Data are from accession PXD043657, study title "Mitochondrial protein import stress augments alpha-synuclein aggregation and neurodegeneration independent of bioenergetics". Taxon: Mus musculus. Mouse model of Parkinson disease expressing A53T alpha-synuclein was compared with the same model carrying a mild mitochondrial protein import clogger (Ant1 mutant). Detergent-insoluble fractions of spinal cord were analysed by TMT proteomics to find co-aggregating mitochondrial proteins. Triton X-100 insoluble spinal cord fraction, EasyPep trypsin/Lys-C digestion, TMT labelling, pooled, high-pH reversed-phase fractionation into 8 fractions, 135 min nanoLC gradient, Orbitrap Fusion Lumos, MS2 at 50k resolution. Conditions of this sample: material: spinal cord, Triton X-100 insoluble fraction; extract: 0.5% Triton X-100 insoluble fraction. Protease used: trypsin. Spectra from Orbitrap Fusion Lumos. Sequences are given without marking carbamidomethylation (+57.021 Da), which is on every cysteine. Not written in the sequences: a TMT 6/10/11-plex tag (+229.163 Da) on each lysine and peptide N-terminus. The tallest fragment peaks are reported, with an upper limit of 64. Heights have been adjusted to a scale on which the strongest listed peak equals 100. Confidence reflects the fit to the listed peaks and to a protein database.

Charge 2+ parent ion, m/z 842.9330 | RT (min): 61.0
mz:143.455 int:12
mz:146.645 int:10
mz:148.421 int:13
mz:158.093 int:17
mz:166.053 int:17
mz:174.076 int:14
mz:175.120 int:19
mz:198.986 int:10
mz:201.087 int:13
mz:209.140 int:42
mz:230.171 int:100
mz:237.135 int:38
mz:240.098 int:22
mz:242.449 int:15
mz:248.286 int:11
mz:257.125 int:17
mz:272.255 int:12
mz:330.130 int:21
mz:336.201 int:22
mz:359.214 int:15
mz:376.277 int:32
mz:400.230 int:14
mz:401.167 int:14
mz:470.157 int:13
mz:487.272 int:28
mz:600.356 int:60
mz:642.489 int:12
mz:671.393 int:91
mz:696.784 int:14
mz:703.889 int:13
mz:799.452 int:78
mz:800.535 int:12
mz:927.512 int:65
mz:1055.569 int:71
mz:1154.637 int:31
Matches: {"EQLAQQQVHVEM(+15.99)": 0.55, "EQLAQQQVH(+15.99)VEM": 0.40}
Protein: Glial fibrillary acidic protein (Gfap, P03995)
Location: 210-221
Protein's organism: Mus musculus
Identified fragments, taking the likeliest candidate: y1 at 166.053; internal VH-CO at 209.140; tag ion at 230.171; internal VH at 237.135; internal QQ at 257.125; internal VHV at 336.201; b1 at 359.214; b2 at 487.272; b3 at 600.356; b4 at 671.393; b5 at 799.452; b6 at 927.512; b7 at 1055.569; b8 at 1154.637